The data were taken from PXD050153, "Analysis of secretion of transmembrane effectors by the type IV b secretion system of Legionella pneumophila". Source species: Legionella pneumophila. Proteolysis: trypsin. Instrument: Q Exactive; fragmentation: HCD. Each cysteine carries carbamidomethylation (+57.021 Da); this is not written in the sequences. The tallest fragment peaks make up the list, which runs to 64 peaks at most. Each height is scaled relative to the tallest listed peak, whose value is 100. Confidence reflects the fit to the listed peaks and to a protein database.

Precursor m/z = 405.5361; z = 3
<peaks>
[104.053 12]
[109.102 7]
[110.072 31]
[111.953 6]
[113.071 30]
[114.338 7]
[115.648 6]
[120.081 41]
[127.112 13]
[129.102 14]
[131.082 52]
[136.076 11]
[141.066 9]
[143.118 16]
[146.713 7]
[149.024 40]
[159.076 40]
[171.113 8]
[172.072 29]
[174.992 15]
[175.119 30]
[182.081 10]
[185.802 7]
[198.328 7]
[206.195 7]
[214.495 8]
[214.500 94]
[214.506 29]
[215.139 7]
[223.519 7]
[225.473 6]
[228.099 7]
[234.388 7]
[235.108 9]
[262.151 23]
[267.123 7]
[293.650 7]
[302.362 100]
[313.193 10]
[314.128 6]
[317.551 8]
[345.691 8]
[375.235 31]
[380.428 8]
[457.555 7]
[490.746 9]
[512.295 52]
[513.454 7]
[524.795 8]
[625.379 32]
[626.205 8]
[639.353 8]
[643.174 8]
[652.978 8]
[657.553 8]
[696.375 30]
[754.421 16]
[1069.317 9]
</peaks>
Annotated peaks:
y1 175.119
y2 262.151
y3 375.235
y4 512.295
y5 625.379
y5++ 313.193
y6 754.421
b2 159.076
b2-H2O 141.066
a2 131.082
immonium M 104.053
immonium H 110.072
First choice: GTGNMEIHLSR (99%)
PTMs: none; Chemical formula: C49H83N17O17S; Calculated monoisotopic mass: 1213.5874 Da; Mass error: -0.7 ppm; Share of listed intensity explained: 32%; Bond coverage: 7 of 10; From protein: Transcription termination factor Rho (rho, A0A0C9P9X4); Order not fixed by the main ion series: G1-T2, G3-M5